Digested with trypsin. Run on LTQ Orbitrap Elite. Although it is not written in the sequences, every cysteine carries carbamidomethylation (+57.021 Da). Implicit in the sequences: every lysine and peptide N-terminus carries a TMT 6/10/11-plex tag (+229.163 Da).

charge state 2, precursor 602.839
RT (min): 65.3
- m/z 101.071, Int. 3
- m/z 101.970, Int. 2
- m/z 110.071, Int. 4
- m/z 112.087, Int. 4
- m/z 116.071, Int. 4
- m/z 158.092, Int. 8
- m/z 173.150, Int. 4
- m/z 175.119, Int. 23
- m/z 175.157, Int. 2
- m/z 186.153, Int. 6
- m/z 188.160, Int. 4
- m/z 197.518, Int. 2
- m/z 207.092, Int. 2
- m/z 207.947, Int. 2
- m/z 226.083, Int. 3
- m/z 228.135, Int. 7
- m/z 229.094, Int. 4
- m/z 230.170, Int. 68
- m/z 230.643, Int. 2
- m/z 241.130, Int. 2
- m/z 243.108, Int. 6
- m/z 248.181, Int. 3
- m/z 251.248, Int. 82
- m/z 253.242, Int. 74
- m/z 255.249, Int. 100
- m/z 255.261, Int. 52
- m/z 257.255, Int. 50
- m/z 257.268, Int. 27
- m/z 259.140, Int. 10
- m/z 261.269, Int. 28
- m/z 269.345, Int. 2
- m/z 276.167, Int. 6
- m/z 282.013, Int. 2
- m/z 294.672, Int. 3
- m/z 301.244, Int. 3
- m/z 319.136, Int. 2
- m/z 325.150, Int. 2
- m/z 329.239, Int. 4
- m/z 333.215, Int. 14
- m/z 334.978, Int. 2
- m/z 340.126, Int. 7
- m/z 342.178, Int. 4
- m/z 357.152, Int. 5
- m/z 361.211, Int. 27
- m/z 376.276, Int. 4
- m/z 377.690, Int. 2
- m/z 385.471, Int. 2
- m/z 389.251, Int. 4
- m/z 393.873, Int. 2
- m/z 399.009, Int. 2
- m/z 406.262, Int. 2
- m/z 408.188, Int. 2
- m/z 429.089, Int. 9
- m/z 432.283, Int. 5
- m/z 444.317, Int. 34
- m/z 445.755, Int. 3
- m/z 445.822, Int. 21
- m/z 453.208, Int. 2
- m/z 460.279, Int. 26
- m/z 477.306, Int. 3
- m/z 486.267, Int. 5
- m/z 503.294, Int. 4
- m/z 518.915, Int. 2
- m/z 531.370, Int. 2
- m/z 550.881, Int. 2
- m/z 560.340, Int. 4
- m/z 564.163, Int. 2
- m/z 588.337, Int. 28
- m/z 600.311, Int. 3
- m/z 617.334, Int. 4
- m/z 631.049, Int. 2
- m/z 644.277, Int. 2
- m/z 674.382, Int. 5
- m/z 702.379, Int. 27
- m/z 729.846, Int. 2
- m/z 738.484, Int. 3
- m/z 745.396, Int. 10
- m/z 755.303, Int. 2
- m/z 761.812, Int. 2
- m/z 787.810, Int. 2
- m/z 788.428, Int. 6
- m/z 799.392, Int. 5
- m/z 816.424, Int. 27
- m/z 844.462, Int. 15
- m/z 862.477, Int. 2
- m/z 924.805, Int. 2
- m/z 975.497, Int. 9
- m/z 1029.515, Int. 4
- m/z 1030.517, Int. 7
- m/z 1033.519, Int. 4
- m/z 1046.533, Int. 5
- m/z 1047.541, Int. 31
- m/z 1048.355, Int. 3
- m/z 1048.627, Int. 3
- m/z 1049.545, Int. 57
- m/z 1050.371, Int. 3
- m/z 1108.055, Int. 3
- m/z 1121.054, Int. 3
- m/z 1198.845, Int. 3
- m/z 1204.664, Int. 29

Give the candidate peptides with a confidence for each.
MVQNNLTR
Confidence: 0.99

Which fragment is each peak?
[(101.071, "imm. Q"), (112.087, "imm. R-NH3"), (158.092, "y1-NH3"), (175.119, "y1"), (230.170, "cleaved tag"), (259.140, "y2-NH3"), (276.167, "y2"), (333.215, "a1"), (342.178, "int VQN"), (357.152, "int QNN"), (361.211, "b1"), (389.251, "y3"), (432.283, "a2"), (460.279, "b2"), (486.267, "y4-NH3"), (503.294, "y4"), (560.340, "a3"), (588.337, "b3"), (600.311, "y5-NH3"), (617.334, "y5"), (674.382, "a4"), (702.379, "b4"), (745.396, "y6"), (788.428, "a5"), (799.392, "b5-NH3"), (816.424, "b5"), (844.462, "y7"), (1204.664, "p")]

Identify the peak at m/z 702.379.
For m/z 702.379, the assignment is b4: the first 4 residues (MVQN), charge 1+.

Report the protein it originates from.
Pyruvate carboxylase (A0A3Q2FYH2), residues 922 to 929; the same sequence is also encoded elsewhere (other genes: 1).

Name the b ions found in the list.
b1, b2, b3, b4 and b5.